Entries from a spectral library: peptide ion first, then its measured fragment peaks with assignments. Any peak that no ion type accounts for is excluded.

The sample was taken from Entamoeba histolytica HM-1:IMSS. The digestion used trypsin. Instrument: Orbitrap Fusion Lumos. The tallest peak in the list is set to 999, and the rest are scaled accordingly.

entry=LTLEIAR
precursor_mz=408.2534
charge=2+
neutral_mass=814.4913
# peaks
702.4128;198 (y6)
684.4035;13 (y6-H2O)
601.3662;405 (y5)
488.2806;189 (y4)
470.2726;19 (y4-H2O)
359.2402;106 (y3)
344.1829;13 (int TLE)
342.2126;19 (y3-NH3)
310.2122;16 (b3-H2O)
301.1874;11 (y5^2+)
246.1562;34 (y2)
243.1335;35 (int LE)
229.1298;23 (y2-NH3)
215.1389;110 (b2)
197.1284;74 (b2-H2O)
187.1441;202 (a2)
175.1190;90 (y1)
158.0926;12 (y1-NH3)
102.0550;33 (E immonium)
86.0964;999 (L/I immonium)
END
Conf.: high, 98%

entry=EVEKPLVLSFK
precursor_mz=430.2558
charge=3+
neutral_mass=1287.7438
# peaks
803.5018;473 (y7)
777.4482;177 (b7-H2O)
706.4496;102 (y6)
678.3812;844 (b6-H2O)
593.3655;387 (y5)
565.2980;374 (b5-H2O)
521.8194;41 (y9-H2O^2+)
510.3297;46 (int PLVLS)
494.2971;999 (y4)
476.2848;104 (y4-H2O)
468.2821;138 (int EKPL)
468.2459;148 (b4-H2O)
466.3040;51 (y8^2+)
438.3073;73 (int KPLV)
402.2551;171 (y7^2+)
398.2334;72 (b7^2+)
381.2132;983 (y3)
339.2393;113 (int KPL)
310.2127;148 (int PLV)
294.1811;580 (y2)
276.1703;81 (y2-H2O)
258.1449;124 (int EK)
247.6518;79 (y4^2+)
240.1343;470 (int EK-H2O)
235.1077;54 (int SF)
229.1184;66 (b2)
226.1550;54 (int KP)
213.1602;59 (int LV)
211.1442;182 (int PL)
211.1076;115 (b2-H2O)
207.1128;236 (int SF-CO)
201.1233;538 (a2)
185.1647;106 (int LV-CO)
183.1490;234 (int PL-CO)
147.1127;786 (y1)
END
Conf.: high, 99%

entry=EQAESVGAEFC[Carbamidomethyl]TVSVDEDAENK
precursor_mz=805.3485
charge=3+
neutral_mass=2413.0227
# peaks
1366.5768;124 (y12)
1206.5464;263 (y11)
1105.4990;276 (y10)
1006.4316;999 (y9)
919.3968;283 (y8)
901.3884;244 (b9)
883.3741;86 (b9-H2O)
820.3293;517 (y7)
772.3423;115 (b8)
754.3403;92 (b8-H2O)
705.3062;195 (y6)
701.3097;72 (b7)
683.2972;96 (b7-H2O)
644.2897;99 (b6)
626.2775;121 (b6-H2O)
576.2601;124 (y5)
527.2088;82 (b5-H2O)
461.2368;195 (y4)
444.2094;69 (y4-NH3)
440.1787;150 (b4-H2O)
405.1779;69 (int GAEF)
390.2019;89 (y3)
372.1889;94 (y3-H2O)
360.1039;68 (int DED)
357.1770;233 (int VGAE)
329.1459;96 (b3)
315.1660;199 (int SVGA)
311.1353;350 (b3-H2O)
288.1194;63 (int AES)
270.1089;85 (int AES-H2O)
261.1557;284 (y2)
258.1086;286 (b2)
244.1278;66 (y2-NH3)
240.0980;346 (b2-H2O)
228.1342;85 (int VGA)
END
Conf.: high, 99%

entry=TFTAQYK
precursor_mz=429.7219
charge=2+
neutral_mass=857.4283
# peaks
757.3846;74 (y6)
739.3763;39 (y6-H2O)
610.3181;444 (y5)
509.2722;115 (y4)
438.2338;50 (y3)
421.2054;78 (b4)
420.7157;33 (parent-H2O^2+)
420.2248;59 (y3-H2O)
310.1758;213 (y2)
301.1502;103 (int TAQ)
249.1233;94 (b2)
221.1284;999 (a2)
147.1127;301 (y1)
136.0755;249 (Y immonium)
130.0860;137 (y1-NH3)
129.1021;717 (y1-H2O)
120.0806;359 (F immonium)
101.0707;234 (Q immonium)
END
Conf.: high, 99%

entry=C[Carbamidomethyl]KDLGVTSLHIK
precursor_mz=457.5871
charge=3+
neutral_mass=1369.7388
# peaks
854.5152;73 (y8)
698.4189;999 (y6)
673.3329;205 (b6)
655.3201;52 (b6-H2O)
645.3369;67 (a6)
597.3723;674 (y5)
574.2643;821 (b5)
557.2425;80 (b5-NH3)
556.2560;124 (b5-H2O)
546.2712;68 (a5)
510.3400;184 (y4)
451.5828;50 (parent-H2O^3+)
451.2667;151 (int SLHI)
439.2300;382 (int TSLH)
414.2373;67 (int KDLG)
404.1593;124 (b3)
397.2562;432 (y3)
385.2103;106 (int DLGV)
371.2290;43 (int LGVT)
364.2354;102 (int LHI)
349.7131;207 (y6^2+)
338.1823;310 (int SLH)
320.1718;52 (int SLH-H2O)
299.1887;69 (y5^2+)
289.1333;63 (b2)
288.1556;84 (int VTS)
286.1401;131 (int DLG)
272.1068;48 (b2-NH3)
270.1461;43 (int VTS-H2O)
260.1971;245 (y2)
147.1128;536 (y1)
END
Conf.: high, 99%

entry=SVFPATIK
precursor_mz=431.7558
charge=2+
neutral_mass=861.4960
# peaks
676.4016;401 (y6)
658.3922;53 (y6-H2O)
529.3342;375 (y5)
511.3237;34 (y5-H2O)
417.2127;49 (int FPAT)
383.2296;39 (int PATI)
361.2447;82 (y3)
338.7050;51 (y6^2+)
316.1650;28 (b3-H2O)
270.1449;86 (int PAT)
265.1707;118 (y5^2+)
260.1968;37 (y2)
252.1343;61 (int PAT-H2O)
245.1281;32 (int FP)
217.1337;34 (int FP-CO)
215.1391;16 (int TI)
197.1288;14 (int TI-H2O)
187.1442;19 (int TI-CO)
187.1077;251 (b2)
169.0970;28 (b2-H2O)
159.1127;999 (a2)
147.1128;89 (y1)
130.0862;48 (y1-NH3)
129.1022;109 (y1-H2O)
120.0806;506 (F immonium)
END
Conf.: high, 98%